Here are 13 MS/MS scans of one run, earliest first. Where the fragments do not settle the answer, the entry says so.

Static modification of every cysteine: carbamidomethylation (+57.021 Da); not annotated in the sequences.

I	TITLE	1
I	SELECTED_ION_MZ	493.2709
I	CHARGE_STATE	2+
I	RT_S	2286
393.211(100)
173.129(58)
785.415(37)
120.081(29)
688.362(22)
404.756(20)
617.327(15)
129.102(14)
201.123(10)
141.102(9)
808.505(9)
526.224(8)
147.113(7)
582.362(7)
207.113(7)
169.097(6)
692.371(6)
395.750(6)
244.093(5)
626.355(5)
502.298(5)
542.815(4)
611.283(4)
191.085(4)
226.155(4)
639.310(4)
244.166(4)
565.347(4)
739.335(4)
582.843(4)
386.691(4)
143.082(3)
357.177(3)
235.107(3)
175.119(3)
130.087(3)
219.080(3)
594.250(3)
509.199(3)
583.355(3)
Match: SIPADNQIK - confident
Annotation:
y1	147.113
y4	502.298
y5	617.327
y6	688.362
y7	785.415
y7 2+	393.211
b2	201.123
y1-H2O	129.102
y1-NH3	130.087
a2	173.129
int. PA-CO	141.102
int. PA	169.097
int. PADNQ	526.224
int. PADNQI	639.310

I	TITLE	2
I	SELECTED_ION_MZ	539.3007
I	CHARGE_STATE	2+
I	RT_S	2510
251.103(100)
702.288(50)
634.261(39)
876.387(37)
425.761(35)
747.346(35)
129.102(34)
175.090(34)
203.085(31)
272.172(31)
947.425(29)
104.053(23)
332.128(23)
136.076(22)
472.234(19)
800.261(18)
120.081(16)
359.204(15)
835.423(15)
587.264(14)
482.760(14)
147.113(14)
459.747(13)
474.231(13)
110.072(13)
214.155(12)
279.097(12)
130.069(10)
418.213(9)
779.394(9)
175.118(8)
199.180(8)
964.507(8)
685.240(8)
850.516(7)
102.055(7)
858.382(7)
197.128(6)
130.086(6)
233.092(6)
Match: IGKENFIEK - probable
Annotation:
y1	147.113
y6	779.394
y8	964.507
y8 2+	482.760
y1-H2O	129.102
y1-NH3	130.086
Imm-E	102.055
Imm-F	120.081
Looks chimeric with: MAELCDSPR, charge 2, m/z 539.74; its peaks: y1 175.118, b2 203.085, y2 272.172, b3 332.128, y3 359.204, y4 474.231, y5 634.261, y6 747.346, y7 876.387, y8 947.425

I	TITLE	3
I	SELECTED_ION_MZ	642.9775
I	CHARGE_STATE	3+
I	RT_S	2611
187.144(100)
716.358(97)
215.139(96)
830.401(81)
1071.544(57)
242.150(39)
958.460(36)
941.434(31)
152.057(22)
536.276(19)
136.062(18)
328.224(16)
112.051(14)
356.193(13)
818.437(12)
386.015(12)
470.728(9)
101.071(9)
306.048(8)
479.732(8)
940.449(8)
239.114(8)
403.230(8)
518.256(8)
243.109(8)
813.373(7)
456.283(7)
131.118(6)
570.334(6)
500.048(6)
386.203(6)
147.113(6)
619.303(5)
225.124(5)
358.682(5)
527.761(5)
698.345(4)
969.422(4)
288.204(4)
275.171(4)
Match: THPGETEQTQGSGSELLR - possible
Annotation:
y2	288.204
y8	818.437
b2	239.114
Imm-Q	101.071
Looks chimeric with: TIIQNPTDQQK, charge 2, m/z 643.34; its peaks: y1 147.113, b2 215.139, y2 275.171, b3 328.224, y3 403.230, b4 456.283, y4 518.256, y5 619.303, y6 716.358, y7 830.401, y8 958.460, y9 1071.544

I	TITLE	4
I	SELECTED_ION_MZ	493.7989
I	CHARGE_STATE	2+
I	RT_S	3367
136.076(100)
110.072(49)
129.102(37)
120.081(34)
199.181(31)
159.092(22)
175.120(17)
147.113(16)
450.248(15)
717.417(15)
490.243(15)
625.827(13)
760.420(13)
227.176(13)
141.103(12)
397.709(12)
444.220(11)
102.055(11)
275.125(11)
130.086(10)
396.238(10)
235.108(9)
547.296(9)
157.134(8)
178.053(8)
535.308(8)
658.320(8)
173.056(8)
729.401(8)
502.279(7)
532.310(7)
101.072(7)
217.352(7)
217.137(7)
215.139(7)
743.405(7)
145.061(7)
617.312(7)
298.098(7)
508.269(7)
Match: not identified

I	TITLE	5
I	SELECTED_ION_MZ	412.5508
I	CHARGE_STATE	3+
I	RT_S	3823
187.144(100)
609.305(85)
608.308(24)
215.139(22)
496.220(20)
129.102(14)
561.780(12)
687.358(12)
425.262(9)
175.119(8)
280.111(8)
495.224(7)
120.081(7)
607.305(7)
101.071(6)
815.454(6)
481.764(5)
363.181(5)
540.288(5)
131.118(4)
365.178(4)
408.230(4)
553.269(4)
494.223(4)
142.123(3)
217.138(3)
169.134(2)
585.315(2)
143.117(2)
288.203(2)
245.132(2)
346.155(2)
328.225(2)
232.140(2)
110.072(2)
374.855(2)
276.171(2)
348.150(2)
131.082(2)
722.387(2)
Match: ICFKFDHLR - confident
Annotation:
y1	175.119
y2	288.203
y3	425.262
y4	540.288
y5	687.358
y6	815.454
y6 2+	408.230
y7 2+	481.764
y8 2+	561.780
y8 3+	374.855
y8-NH3 2+	553.269
Imm-H	110.072
Imm-F	120.081
Looks chimeric with: TILMMGR, charge 2, m/z 411.22; its peaks: b2 215.139, y2 232.140, b3 328.225, y3 363.181, y4 494.223, y5 607.305

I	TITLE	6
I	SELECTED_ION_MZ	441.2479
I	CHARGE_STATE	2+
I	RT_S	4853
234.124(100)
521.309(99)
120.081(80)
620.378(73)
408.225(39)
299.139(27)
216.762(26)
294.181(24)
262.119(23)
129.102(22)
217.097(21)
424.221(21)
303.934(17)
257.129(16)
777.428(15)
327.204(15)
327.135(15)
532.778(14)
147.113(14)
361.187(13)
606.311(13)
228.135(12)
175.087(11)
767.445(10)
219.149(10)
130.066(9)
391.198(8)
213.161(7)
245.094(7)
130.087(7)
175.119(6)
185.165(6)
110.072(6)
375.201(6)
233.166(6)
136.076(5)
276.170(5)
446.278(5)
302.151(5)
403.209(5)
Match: NFVINFK - confident
Annotation:
y1	147.113
y2	294.181
y3	408.225
y4	521.309
y5	620.378
y6	767.445
b2	262.119
b3	361.187
y1-H2O	129.102
y1-NH3	130.087
y2-H2O	276.170
y3-NH3	391.198
b2-NH3	245.094
a2	234.124
int. VI-CO	185.165
int. VI	213.161
int. IN	228.135
int. VIN	327.204
int. INF	375.201
Imm-F	120.081

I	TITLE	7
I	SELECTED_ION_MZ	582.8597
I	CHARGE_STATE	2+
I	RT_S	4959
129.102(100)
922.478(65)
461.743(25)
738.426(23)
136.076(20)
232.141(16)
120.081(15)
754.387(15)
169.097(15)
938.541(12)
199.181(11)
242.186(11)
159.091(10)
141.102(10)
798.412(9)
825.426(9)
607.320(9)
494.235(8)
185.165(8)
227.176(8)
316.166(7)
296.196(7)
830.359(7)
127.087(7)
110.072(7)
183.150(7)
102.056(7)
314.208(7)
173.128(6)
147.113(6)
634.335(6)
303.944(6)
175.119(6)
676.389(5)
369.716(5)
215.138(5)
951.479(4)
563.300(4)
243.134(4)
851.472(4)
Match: LLSLPIQQPR - likely
Annotation:
y1	175.119
y6	738.426
y6 2+	369.716
y8	938.541
b2	227.176
b3	314.208
b3-H2O	296.196
a2	199.181

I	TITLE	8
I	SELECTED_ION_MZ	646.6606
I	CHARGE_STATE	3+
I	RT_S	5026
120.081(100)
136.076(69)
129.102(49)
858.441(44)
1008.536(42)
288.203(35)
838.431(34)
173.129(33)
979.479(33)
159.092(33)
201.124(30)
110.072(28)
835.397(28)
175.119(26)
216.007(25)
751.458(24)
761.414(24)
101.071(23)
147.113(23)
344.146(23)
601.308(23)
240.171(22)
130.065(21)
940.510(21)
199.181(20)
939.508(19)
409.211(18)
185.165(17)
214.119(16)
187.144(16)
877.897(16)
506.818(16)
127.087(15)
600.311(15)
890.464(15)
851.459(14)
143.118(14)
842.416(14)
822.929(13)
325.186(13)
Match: YGLSAHPITPQMFGYAGK - possible
Annotation:
y1	147.113
y1-H2O	129.102
Imm-Q	101.071
Imm-H	110.072
Imm-F	120.081
Imm-Y	136.076

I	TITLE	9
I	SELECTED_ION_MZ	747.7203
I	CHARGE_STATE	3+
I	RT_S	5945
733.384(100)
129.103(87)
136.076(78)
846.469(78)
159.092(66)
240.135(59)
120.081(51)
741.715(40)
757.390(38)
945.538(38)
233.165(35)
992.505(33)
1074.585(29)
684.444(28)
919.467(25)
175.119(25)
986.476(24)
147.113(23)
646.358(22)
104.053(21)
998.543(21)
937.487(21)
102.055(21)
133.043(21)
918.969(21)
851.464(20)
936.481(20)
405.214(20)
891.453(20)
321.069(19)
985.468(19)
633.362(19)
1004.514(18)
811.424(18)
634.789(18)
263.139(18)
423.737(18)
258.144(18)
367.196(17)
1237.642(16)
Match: EKFSQLAEAYEVLSDEVKR - confident
Annotation:
y1	175.119
y5	646.358
y7	846.469
y7 2+	423.737
y8	945.538
y9	1074.585
y10	1237.642
y14 2+	811.424
y16 2+	918.969
y17 2+	992.505
b2	258.144
b3	405.214
b6	733.384
b6 2+	367.196
b9	1004.514
b2-H2O	240.135
a1	102.055
parent-H2O 3+	741.715
Imm-F	120.081
Imm-Y	136.076
y16 2+ isotope	919.467

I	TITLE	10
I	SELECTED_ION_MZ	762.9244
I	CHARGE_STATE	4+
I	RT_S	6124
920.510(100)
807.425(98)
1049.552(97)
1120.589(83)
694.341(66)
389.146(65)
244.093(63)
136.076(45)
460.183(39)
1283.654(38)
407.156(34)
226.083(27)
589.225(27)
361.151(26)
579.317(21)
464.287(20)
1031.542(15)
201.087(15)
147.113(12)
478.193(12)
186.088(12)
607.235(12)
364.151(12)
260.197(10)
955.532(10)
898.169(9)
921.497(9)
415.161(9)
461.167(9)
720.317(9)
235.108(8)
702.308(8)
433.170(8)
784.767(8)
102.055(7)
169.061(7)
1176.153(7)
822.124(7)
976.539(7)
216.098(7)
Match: GQTAVQISQALGLNKEEGIHQGFQLLLR - possible
Annotation:
y17 2+	976.539
y21 2+	1176.153
y22 3+	822.124
y25 3+	921.497
b2	186.088
b2-NH3	169.061
Imm-E	102.055

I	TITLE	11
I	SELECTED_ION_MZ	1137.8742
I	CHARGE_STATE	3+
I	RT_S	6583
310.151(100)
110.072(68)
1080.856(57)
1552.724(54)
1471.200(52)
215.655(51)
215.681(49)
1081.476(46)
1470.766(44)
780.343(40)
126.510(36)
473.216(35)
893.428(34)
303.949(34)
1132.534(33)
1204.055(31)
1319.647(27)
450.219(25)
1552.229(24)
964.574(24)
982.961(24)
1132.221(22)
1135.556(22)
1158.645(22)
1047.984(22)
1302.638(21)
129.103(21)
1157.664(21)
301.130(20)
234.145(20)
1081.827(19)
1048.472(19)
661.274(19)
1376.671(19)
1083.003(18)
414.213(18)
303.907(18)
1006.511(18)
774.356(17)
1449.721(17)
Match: TAHYGMLFDEYQGLSHLEALEILSNESESK - probable
Annotation:
y2	234.145
y4	450.219
y7	780.343
y8	893.428
y9	1006.511
y10	1135.556
y12	1319.647
b3	310.151
b4	473.216
b6	661.274
b7	774.356
y1-H2O	129.103
y12-NH3	1302.638
Imm-H	110.072

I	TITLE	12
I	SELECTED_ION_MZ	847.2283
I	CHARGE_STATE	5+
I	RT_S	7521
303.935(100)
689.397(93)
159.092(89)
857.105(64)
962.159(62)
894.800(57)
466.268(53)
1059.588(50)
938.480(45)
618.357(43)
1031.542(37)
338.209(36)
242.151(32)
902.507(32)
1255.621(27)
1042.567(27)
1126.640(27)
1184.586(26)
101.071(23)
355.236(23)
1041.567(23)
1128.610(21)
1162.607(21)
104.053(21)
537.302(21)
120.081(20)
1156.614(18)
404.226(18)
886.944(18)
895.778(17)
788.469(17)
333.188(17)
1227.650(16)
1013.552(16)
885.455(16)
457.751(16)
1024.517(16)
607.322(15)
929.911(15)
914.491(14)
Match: TRVESVELVLPPHANHQGNTFGGQIMAWMENVATIAASR - probable
Annotation:
y3	333.188
y4	404.226
y6	618.357
y7	689.397
y8	788.469
y9	902.507
y10	1031.542
y11	1162.607
b8	914.491
b8 2+	457.751
b9	1013.552
b10	1126.640
b24 3+	857.105
b25 3+	894.800
b26 3+	938.480
b27 3+	962.159
int. QI	242.151
Imm-Q	101.071
Imm-M	104.053
Imm-F	120.081
Imm-W	159.092

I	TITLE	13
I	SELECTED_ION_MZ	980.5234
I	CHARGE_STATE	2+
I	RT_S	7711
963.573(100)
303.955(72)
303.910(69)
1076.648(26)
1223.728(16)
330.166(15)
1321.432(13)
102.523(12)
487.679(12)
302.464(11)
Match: TLDFEMFLPILQHISR - probable
Annotation:
y8	963.573
y9	1076.648
y10	1223.728
b3	330.166

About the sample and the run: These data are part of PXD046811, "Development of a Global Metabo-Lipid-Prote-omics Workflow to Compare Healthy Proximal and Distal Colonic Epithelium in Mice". Sample from Mus musculus. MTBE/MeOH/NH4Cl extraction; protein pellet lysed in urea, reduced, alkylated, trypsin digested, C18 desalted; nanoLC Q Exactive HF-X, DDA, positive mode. Sample details: genotype: wild type; health: healthy. Proteolytic enzyme: trypsin. For these measurements the instrument was Q Exactive HF-X and fragmentation was done by HCD.